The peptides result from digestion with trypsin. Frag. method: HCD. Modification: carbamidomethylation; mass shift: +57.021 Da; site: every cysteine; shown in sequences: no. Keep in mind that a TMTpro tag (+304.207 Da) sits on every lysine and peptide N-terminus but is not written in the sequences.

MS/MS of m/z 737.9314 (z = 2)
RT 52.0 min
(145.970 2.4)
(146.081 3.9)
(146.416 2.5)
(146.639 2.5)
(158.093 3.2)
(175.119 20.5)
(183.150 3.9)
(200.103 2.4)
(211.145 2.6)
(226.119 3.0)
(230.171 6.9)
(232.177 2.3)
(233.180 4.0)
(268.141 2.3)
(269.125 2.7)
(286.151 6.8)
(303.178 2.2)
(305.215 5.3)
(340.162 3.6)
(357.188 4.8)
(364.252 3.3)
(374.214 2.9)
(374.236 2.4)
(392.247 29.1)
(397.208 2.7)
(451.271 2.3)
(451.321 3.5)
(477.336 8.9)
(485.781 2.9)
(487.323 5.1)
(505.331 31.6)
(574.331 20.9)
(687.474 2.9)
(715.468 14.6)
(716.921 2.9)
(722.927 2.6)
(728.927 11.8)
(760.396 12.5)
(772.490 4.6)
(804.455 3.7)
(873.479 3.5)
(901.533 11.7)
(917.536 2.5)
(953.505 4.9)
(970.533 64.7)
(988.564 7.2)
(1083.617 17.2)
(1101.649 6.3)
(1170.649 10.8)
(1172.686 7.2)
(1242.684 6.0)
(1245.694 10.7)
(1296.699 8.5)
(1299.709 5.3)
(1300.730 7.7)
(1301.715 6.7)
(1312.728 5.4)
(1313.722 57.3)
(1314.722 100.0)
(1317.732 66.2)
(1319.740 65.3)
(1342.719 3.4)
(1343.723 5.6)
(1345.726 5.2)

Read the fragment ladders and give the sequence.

The precursor sits at m/z 737.9314 with charge 2+, so the neutral mass is 1473.848 Da.

y ladder from the C-terminus, baseline water + proton = 19.018:
y1 175.119: +156.101 = R
y2 303.178: +128.059 = Q
y3 374.214: +71.036 = A
y5 574.331: +200.117 = a gap (could be L/I + S, or T + V, in either order)
y? 760.396: +186.065 = a gap (could be W, or A + D, or E + G, in either order)
y? 873.479: +113.083 = L/I
y? 970.533: +97.054 = P
y? 1083.617: +113.084 = L/I
Delta mass, final y ion to intact peptide (MH+): 391.24 = S with the terminal +304.21

b series, read from the N-terminus, starting from a proton (1.007):
b1 392.247: +391.240 = S with the terminal +304.21
b2 505.331: +113.084 = L/I
b4 715.468: +210.137 = a gap (could be L/I + P, in either order)
b5 772.490: +57.022 = G
b6 901.533: +129.043 = E
b7 988.564: +87.031 = S
b8 1101.649: +113.085 = L/I
b9 1172.686: +71.037 = A
MH+ minus water minus the last b ion: 284.16 = a gap (could be Q + R, in either order)

This spectrum was matched to SLPIGESLAQR, which has a computed mass of 1473.848 Da. The ladders do not distinguish L from I.

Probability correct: 0.99
Fragment matches:
ion	m/z
y9	970.533
b2	505.331
b1	392.247
y5	574.331
y1	175.119
y10	1083.617
b4	715.468
y7	760.396
prec-H2O^2	728.927
b6	901.533
a2	477.336
b7	988.564
b9	1172.686
y2-NH3	286.151
b8	1101.649
whole tag	305.215
b2-H2O	487.323
y9-NH3	953.505
y3-NH3	357.188
b5	772.490
internal-LP-CO	183.150
y8	873.479
a1	364.252
y1-NH3	158.093
y3	374.214
a4	687.474
internal-PIGE	397.208
internal-LP	211.145
internal-AQ	200.103
y2	303.178